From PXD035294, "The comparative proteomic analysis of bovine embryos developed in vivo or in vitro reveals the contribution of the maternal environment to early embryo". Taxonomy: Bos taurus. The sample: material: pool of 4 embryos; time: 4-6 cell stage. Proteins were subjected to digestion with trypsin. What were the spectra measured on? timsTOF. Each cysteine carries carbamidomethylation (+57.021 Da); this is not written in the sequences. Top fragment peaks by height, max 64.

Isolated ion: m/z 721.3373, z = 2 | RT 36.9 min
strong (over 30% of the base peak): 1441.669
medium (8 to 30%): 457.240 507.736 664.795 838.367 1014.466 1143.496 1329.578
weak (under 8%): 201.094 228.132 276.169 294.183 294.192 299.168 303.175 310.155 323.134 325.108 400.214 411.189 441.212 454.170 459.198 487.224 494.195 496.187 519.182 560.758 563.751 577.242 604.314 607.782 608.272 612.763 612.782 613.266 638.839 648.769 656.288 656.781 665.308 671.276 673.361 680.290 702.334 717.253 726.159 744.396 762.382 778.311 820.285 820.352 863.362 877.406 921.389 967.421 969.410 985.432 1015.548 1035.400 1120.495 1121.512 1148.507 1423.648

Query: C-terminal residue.
Lysine, K.

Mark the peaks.
ion	m/z
b(2)	228.132
y(2)-H2O	276.169
y(2)	294.183
b(3)	299.168
b(4)-NH3	411.189
y(3)	457.240
y(8) 2+	507.736
y(9)-NH3 2+	563.751
y(4)	604.314
y(10) 2+	607.782
y(11)-NH3 2+	656.288
y(11) 2+	664.795
b(6)	680.290
y(6)	762.382
b(8)-H2O	820.352
b(8)	838.367
y(7)	877.406
b(9)-H2O	967.421
b(9)	985.432
y(8)	1014.466
a(10)	1120.495
y(9)	1143.496
b(10)	1148.507
p	1441.669

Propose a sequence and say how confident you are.
LNAEHDGTFYFK - 99%